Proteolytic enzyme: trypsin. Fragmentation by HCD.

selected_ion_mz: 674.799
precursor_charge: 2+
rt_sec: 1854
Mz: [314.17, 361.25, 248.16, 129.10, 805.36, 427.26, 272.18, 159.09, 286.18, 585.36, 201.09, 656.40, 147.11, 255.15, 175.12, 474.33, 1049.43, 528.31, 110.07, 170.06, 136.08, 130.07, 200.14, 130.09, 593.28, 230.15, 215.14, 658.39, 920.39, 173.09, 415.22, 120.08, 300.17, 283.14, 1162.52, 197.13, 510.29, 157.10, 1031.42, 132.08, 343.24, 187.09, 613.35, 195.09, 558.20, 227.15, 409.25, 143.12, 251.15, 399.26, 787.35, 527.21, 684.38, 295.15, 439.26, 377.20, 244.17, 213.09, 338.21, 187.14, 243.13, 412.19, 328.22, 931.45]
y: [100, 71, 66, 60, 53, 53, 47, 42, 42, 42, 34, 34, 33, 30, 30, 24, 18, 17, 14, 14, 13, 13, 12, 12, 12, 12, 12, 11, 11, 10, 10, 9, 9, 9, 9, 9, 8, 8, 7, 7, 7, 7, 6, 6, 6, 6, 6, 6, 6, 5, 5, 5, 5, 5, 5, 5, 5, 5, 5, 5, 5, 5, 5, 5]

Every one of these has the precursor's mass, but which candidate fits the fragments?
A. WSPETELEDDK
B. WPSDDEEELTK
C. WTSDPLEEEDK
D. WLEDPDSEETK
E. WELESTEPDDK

Which one? D, WLEDPDSEETK. Matching b and y ions: 2 for A, 4 for B, 2 for C, 9 for D and 3 for E.

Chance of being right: 0.99
Identified fragments:
129.10  y1-H2O
130.09  y1-NH3
147.11  y1
159.09  imm. W
230.15  y2-H2O
248.16  y2
272.18  a2
300.17  b2
377.20  y3
558.20  internal-PDSEE
593.28  y5
787.35  y7-H2O
805.36  y7
920.39  y8
1031.42  y9-H2O
1049.43  y9
1162.52  y10